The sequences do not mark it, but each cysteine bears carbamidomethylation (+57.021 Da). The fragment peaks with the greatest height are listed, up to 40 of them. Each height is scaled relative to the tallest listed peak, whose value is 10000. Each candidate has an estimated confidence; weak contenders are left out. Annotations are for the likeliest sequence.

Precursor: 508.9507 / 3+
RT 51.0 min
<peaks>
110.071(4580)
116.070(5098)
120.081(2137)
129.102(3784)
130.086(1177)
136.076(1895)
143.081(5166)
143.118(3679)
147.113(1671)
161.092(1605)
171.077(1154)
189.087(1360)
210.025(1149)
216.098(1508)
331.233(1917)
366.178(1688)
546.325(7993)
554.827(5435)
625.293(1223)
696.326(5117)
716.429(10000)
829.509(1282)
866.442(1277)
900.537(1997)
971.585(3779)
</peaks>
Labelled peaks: 147.113 [y_1]; 331.233 [y_3]; 546.325 [y_5]; 716.429 [y_7]; 829.509 [y_8]; 900.537 [y_9]; 971.585 [y_10]; 554.827 [y_11 2+]; 189.087 [b_2]; 625.293 [b_6]; 696.326 [b_7]; 866.442 [b_9]; 129.102 [y_1-H2O]; 130.086 [y_1-NH3]; 171.077 [b_2-H2O]; 161.092 [a_2]; 143.081 [internal-AA]; 216.098 [internal-SQ]; 366.178 [internal-DIH]; 110.071 [immonium H]
Rank 1: STDIHAALGLSQLAK (confidence 99%)
PTMs: none
Chemical formula: C66H113N19O22
Calculated monoisotopic mass: 1523.8308 Da
Explained intensity: 82%
Source protein: Lipopolysaccharide biosynthesis protein RfbH (RAM_03260, A0A9R0U623)
Location: 291-305
Protein's organism: Amycolatopsis mediterranei

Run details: Organism(s): Amycolatopsis mediterranei S699. Recorded for this sample: material: cells. Digestion of the proteins employed trypsin. MS instrument: Q Exactive.